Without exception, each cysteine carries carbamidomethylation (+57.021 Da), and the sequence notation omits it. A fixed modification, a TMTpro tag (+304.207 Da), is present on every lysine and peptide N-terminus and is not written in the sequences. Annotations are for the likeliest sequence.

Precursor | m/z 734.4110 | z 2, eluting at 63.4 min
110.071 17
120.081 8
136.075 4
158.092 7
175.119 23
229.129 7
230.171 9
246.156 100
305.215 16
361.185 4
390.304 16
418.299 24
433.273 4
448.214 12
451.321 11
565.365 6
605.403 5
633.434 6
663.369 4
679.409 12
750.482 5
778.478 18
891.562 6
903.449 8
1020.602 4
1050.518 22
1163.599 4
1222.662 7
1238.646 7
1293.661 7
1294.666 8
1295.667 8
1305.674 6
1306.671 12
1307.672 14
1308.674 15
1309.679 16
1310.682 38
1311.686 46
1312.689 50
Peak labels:
mz,ion
175.119,y1 +R
246.156,y2 +A
361.185,y3 +D
448.214,y4 +S
903.449,y9
1050.518,y10 +F
418.299,b1 +I
565.365,b2 +F
679.409,b4 +GG
778.478,b5 +V
891.562,b6 +L
1020.602,b7 +E
1222.662,b9 +SD
158.092,y1-NH3
229.129,y2-NH3
390.304,a1
750.482,a5
120.081,imm F
305.215,cleaved tag
Match: IFGGVLESDAR
Match probability: 99%
Modified residues: only the fixed ones
Precursor error: +1.4 ppm
Bonds covered: 9 of 10
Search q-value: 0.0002
Neutral mass: 1466.807 Da

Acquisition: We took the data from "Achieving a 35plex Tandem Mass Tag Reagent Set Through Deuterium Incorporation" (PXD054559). The sample was obtained from Homo sapiens. Experimental condition: material: cells. Protease: trypsin. Spectra were acquired by HCD fragmentation.